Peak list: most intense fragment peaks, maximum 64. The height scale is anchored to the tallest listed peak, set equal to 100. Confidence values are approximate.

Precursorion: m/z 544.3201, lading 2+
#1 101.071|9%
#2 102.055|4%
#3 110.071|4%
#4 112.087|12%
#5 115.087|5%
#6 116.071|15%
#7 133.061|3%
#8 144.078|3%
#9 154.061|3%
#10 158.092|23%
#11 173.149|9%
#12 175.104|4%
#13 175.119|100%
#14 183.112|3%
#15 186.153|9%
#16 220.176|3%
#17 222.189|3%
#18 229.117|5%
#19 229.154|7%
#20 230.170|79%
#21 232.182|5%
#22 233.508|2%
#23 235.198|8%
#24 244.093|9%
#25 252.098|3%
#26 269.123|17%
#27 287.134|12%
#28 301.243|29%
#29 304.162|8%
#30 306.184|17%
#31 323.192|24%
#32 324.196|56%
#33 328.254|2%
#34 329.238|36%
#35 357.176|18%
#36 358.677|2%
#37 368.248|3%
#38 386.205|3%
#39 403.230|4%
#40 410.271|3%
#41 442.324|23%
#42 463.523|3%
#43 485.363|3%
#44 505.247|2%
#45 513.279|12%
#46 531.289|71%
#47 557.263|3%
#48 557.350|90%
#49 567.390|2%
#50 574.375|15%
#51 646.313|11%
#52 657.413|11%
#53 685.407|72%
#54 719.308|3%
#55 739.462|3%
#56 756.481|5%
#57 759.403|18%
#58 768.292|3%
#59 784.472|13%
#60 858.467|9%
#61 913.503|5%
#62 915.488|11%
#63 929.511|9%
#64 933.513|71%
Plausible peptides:
1. (+229.16)-VLDQVER (99%)
Molecular formula: C44[13C]4H83N12[15N]O15; Calculated mass: 1086.6236 Da; Explained intensity: 66%; Bonds covered: 6 of 6; Protein: Proto-oncogene tyrosine-protein kinase Src (SRC, P12931); Position in protein: 474-480; Residues the ladder does not order: none
Peak annotations:
#1 101.071|9% (Q immonium)
#2 102.055|4% (E immonium)
#3 110.071|4% (?)
#4 112.087|12% (R-17 immonium)
#5 115.087|5% (?)
#6 116.071|15% (?)
#7 133.061|3% (?)
#8 144.078|3% (?)
#9 154.061|3% (?)
#10 158.092|23% (y1-17)
#11 173.149|9% (?)
#12 175.104|4% (?)
#13 175.119|100% (y1)
#14 183.112|3% (?)
#15 186.153|9% (?)
#16 220.176|3% (?)
#17 222.189|3% (?)
#18 229.117|5% (int LD)
#19 229.154|7% (?)
#20 230.170|79% (intact tag)
#21 232.182|5% (?)
#22 233.508|2% (?)
#23 235.198|8% (?)
#24 244.093|9% (int DQ)
#25 252.098|3% (?)
#26 269.123|17% (?)
#27 287.134|12% (y2-17)
#28 301.243|29% (a1)
#29 304.162|8% (y2)
#30 306.184|17% (?)
#31 323.192|24% (?)
#32 324.196|56% (?)
#33 328.254|2% (?)
#34 329.238|36% (b1)
#35 357.176|18% (int LDQ)
#36 358.677|2% (?)
#37 368.248|3% (?)
#38 386.205|3% (y3-17)
#39 403.230|4% (y3)
#40 410.271|3% (?)
#41 442.324|23% (b2)
#42 463.523|3% (?)
#43 485.363|3% (?)
#44 505.247|2% (?)
#45 513.279|12% (y4-18)
#46 531.289|71% (y4)
#47 557.263|3% (?)
#48 557.350|90% (b3)
#49 567.390|2% (?)
#50 574.375|15% (?)
#51 646.313|11% (y5)
#52 657.413|11% (a4)
#53 685.407|72% (b4)
#54 719.308|3% (?)
#55 739.462|3% (?)
#56 756.481|5% (a5)
#57 759.403|18% (y6)
#58 768.292|3% (?)
#59 784.472|13% (b5)
#60 858.467|9% (?)
#61 913.503|5% (?)
#62 915.488|11% (?)
#63 929.511|9% (?)
#64 933.513|71% (?)

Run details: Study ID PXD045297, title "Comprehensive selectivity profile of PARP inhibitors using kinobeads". The origin of the sample is Homo sapiens. Conditions of this sample: material: lysate mix of HEK293, K-562, HepG2 cells and placenta; method: kinobeads pull-down, TMT labelled. Digestion was done with trypsin.